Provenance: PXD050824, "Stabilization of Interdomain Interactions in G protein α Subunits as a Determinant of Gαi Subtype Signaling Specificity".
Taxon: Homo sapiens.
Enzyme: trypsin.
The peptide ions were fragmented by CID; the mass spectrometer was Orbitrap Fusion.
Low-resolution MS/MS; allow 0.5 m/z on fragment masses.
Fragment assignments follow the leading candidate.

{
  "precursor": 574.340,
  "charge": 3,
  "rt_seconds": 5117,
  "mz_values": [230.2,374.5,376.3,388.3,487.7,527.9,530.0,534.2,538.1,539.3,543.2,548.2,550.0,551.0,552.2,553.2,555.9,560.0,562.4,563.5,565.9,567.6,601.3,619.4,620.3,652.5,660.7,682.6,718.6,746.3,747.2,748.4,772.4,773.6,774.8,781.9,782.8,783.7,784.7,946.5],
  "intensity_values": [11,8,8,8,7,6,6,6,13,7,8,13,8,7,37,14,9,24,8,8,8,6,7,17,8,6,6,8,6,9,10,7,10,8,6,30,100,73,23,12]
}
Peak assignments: {"552.2": "b6 2+", "619.4": "y3", "946.5": "y6", "388.3": "b3 2+", "374.5": "y4 2+", "562.4": "y2", "376.3": "y1", "620.3": "y3 isotope", "601.3": "y3-H2O", "652.5": "y7 2+"}
Peptide: (+229.16)-GMK(+229.16)PTEGWK(+229.16)
Confidence in the match: 0.99
Mods: a TMT 6/10/11-plex tag on the N-terminus, a TMT 6/10/11-plex tag on K3 and a TMT 6/10/11-plex tag on K9
Elemental formula: C70[13C]12H132N15[15N]3O19S
Monoisotopic mass: 1719.9950 Da
Share of listed intensity explained: 21%
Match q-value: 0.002
Source protein: Phostensin (PPP1R18, Q6NYC8)
Position in protein: 325-333